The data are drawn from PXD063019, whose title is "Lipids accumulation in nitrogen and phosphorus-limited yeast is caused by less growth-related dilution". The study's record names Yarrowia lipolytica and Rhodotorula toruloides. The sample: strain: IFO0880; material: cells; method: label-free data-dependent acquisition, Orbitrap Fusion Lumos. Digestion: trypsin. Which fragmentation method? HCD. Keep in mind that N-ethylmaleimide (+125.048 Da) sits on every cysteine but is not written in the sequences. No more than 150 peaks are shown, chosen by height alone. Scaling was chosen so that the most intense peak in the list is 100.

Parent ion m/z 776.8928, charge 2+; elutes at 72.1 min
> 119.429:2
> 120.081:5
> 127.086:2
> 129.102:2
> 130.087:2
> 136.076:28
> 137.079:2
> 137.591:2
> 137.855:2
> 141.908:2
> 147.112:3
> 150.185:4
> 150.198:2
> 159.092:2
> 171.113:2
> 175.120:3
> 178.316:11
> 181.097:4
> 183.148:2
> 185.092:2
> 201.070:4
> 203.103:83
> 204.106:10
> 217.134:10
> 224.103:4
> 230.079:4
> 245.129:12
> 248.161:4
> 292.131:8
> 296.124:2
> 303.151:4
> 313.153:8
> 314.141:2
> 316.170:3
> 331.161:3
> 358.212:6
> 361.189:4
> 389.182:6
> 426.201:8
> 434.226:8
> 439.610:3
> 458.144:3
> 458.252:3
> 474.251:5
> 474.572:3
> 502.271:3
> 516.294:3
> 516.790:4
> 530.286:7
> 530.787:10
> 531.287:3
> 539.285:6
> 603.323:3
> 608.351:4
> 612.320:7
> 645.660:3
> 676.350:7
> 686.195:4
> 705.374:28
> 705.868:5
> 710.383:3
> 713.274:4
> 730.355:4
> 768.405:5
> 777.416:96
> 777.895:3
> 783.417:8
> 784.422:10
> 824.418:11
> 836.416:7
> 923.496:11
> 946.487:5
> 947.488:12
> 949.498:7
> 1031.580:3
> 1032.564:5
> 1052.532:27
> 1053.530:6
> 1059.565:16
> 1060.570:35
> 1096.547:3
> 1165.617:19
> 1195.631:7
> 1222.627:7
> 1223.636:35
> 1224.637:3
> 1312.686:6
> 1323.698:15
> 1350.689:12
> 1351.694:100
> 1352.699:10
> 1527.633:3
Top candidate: GPFRPIDYLYQPS 99%
PTMs: none | Elemental formula: C74H105N17O20 | Calculated mass: 1551.7722 Da | Precursor mass error: -0.7 ppm | Neutral mass: 1551.771 Da | Peptide ends: one end was not made by the enzyme
Identified fragments: F immonium at 120.08 | a2 at 127.09 | Y immonium at 136.08 | Y immonium isotope at 137.08 | y2-H2O at 185.09 | y2 at 203.10 | y2 isotope at 204.11 | y3-H2O at 313.15 | y3 at 331.16 | YQP internal at 389.18 | b4 at 458.25 | LYQP internal at 502.27 | b9++ at 530.29 | b9++ isotope at 530.79 | b9++ 2nd isotope at 531.29 | b7 at 783.42 | b8 at 946.49 | b9 at 1059.57 | b10 at 1222.63 | b11 at 1350.69